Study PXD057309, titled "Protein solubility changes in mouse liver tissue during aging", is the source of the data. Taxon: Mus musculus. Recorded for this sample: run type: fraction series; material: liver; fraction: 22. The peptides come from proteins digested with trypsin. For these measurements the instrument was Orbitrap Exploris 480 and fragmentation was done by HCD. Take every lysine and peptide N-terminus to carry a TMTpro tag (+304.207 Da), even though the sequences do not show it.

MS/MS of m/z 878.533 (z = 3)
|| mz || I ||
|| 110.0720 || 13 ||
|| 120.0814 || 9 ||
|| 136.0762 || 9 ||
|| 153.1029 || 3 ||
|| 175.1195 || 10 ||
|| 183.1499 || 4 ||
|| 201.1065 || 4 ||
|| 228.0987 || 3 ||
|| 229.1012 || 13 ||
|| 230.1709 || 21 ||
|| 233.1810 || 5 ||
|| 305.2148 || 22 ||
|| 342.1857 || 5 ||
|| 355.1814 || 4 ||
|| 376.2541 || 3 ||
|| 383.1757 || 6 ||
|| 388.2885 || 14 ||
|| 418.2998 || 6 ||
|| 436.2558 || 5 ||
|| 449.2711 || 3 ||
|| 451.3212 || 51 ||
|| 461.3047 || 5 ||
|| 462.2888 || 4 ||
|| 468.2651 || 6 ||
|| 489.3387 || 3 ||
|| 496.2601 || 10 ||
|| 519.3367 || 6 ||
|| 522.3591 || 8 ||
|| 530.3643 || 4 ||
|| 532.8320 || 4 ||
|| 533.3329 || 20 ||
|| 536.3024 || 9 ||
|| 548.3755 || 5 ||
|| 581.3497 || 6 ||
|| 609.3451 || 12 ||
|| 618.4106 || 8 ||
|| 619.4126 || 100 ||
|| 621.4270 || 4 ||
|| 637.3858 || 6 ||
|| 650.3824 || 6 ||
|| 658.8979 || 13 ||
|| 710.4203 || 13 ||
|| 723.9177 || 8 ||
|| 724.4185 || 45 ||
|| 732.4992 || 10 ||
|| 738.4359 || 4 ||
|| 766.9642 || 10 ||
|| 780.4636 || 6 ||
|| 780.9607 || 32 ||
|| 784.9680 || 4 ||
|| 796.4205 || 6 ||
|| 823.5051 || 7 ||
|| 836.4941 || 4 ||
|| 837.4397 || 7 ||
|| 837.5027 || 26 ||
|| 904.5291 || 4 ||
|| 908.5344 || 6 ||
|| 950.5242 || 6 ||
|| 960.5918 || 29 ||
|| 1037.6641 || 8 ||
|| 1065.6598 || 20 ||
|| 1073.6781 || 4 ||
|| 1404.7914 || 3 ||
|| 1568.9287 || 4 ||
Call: GSSPKPPGMILPMIPAK [almost certain]
Mods: only the fixed ones | Chemical formula: C102[13C]21H208N22[15N]6O29S2 | Calculated mass: 2632.5630 Da | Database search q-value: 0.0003 | Source protein: SH3 and PX domain-containing protein 2B (Sh3pxd2b, A2AAY5) | Protein's organism: Mus musculus | Stretches of unproven order: G1-S2, P4-K5, P6-G8, P12-M13
Fragment annotation:
m/z 201.1065: internal PM-CO
m/z 229.1012: internal PM
m/z 305.2148: whole tag
m/z 342.1857: internal LPM
m/z 383.1757: internal PPGM
m/z 449.2711: b2
m/z 451.3212: y1
m/z 496.2601: internal PPGMI
m/z 522.3591: y2
m/z 530.3643: internal PK
m/z 533.3329: b5^2+
m/z 536.3024: b3
m/z 609.3451: internal PPGMIL
m/z 619.4126: y3
m/z 650.3824: b8-NH3^2+
m/z 658.8979: b8^2+
m/z 724.4185: b9^2+
m/z 732.4992: y4
m/z 780.9607: b10^2+
m/z 784.9680: y12^2+
m/z 837.5027: b11^2+
m/z 960.5918: y6
m/z 1037.6641: a5
m/z 1065.6598: b5
m/z 1073.6781: y7
m/z 1568.9287: y12